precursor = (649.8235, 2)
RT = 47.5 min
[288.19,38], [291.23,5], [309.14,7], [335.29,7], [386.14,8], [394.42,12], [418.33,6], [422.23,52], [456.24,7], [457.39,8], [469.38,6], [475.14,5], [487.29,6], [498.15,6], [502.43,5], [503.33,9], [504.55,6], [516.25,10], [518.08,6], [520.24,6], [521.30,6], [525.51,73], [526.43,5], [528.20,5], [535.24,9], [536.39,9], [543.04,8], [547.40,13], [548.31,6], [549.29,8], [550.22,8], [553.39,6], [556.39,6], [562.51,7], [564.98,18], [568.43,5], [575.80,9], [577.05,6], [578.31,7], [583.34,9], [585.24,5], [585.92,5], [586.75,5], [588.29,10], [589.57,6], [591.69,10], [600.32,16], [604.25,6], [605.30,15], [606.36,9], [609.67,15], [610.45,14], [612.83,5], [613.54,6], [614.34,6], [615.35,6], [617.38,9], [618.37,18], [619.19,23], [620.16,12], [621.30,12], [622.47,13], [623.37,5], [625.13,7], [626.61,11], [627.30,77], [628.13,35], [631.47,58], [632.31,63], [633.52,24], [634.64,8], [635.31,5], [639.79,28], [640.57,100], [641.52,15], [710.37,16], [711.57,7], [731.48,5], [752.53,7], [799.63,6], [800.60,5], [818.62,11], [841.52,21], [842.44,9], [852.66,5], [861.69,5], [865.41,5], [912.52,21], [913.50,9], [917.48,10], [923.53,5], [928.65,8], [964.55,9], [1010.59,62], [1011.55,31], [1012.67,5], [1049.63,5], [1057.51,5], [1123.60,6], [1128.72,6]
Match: VAAEEDHLVMGK
Confidence: strong, 90%
Elemental formula: C55H91N15O19S
Theoretical neutral mass: 1297.6336 Da
Explained intensity: 14%
Bond coverage: 7 of 11
Organism: Myxococcus xanthus
Neutral mass: 1297.632 Da
Specificity: one end was not made by the enzyme
Ions assigned:
* 335.29 = y3
* 547.40 = y5
* 548.31 = y5 M+1
* 564.98 = y10²⁺
* 600.32 = y11²⁺
* 640.57 = precursor-H2O²⁺
* 865.41 = b8
* 928.65 = y8
* 964.55 = b9
* 1057.51 = y9

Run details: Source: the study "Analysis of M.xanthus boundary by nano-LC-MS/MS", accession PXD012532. Organism: Myxococcus xanthus DK 1622. Recorded for this sample: strain: DK1622; material: colony cells from interaction zone; medium: CTT agar (1.5%); pairing: wild type with wild type (non-boundary); genotype: wild type. The peptides come from proteins digested with trypsin. Fragment spectra were generated by CID and measured on LTQ Orbitrap Velos. Expect fragment mass errors of up to 0.5 m/z.